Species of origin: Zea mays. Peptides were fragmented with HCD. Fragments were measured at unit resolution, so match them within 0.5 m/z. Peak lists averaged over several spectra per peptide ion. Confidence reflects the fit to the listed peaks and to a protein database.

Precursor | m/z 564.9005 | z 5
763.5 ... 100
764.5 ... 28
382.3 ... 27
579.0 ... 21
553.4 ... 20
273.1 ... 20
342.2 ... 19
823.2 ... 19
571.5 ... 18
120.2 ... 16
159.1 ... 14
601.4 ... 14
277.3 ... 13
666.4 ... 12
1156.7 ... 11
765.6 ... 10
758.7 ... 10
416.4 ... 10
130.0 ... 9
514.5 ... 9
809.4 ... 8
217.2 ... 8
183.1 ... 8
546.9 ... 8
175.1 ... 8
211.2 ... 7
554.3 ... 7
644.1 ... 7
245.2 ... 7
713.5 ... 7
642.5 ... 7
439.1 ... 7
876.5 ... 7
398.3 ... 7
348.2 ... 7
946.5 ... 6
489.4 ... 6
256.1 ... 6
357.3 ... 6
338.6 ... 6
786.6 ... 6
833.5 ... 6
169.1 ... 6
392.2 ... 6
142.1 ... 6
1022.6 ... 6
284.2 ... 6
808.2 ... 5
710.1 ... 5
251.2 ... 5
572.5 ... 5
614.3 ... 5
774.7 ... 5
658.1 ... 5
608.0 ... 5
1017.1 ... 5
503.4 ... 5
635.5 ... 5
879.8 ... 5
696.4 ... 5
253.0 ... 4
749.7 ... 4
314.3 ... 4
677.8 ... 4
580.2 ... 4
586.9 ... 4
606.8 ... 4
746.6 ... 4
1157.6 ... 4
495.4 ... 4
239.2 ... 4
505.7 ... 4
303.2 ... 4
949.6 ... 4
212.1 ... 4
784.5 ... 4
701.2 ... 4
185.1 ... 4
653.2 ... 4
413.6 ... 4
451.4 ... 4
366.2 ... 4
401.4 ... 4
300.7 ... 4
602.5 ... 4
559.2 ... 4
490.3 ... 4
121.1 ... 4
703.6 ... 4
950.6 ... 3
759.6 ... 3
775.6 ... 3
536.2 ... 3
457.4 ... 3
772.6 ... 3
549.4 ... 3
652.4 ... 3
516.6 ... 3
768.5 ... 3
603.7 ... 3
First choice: NWPPFFPLIHHDISNEIPIHLQR
ID confidence: confident
Could also be: none in contention
Modified residues: none
Formula: C134H194N36O32
Calculated monoisotopic mass: 2819.4660 Da
Matched intensity: 36%
Order not shown by the fragments: N1-H10, H11-E16
Fragment matches: 120.2 immonium F | 159.1 immonium W | 175.1 y1 | 273.1 a2 | 277.3 y4²⁺ | 303.2 y2 | 382.3 y6²⁺ | 416.4 y3 | 553.4 y4 | 554.3 y4+i | 666.4 y5 | 763.5 y6 | 764.5 y6+i | 786.6 y13²⁺ | 876.5 y7